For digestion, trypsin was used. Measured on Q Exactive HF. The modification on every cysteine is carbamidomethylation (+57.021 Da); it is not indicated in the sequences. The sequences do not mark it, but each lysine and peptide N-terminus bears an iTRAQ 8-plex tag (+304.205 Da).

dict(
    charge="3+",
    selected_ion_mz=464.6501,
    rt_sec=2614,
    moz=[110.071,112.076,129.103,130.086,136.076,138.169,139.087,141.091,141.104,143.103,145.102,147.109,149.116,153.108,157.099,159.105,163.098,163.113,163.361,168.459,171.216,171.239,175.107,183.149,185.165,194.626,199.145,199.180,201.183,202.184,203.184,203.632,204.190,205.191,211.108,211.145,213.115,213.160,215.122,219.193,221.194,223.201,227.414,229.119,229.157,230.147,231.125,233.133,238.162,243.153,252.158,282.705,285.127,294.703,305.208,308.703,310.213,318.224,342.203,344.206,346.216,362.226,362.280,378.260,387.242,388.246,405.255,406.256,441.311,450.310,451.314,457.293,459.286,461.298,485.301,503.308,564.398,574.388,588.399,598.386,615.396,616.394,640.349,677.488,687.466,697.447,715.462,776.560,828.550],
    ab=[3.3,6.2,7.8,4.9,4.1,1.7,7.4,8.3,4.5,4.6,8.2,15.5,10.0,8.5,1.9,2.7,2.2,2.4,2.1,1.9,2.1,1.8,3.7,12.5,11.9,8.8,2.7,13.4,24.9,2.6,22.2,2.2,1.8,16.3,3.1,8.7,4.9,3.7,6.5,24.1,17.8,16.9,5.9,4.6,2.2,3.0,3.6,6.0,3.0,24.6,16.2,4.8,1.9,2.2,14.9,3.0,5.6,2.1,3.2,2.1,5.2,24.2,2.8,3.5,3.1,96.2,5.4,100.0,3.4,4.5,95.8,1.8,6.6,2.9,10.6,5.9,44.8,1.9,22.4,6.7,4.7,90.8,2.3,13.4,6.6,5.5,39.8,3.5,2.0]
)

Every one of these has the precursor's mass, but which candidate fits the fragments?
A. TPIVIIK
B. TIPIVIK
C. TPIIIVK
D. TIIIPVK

Answer A: TPIVIIK.

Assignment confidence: very high
Ions assigned: 183.149 PI-CO internal, 185.165 IV-CO internal, 211.145 PI internal, 213.160 IV internal, 282.705 y2²⁺, 305.208 tag ion, 310.213 PIV internal, 378.260 a1, 406.256 b1, 451.314 y1, 485.301 b2-H2O, 503.308 b2, 564.398 y2, 588.399 a3, 598.386 b3-H2O, 616.394 b3, 677.488 y3, 687.466 a4, 697.447 b4-H2O, 715.462 b4, 776.560 y4, 828.550 b5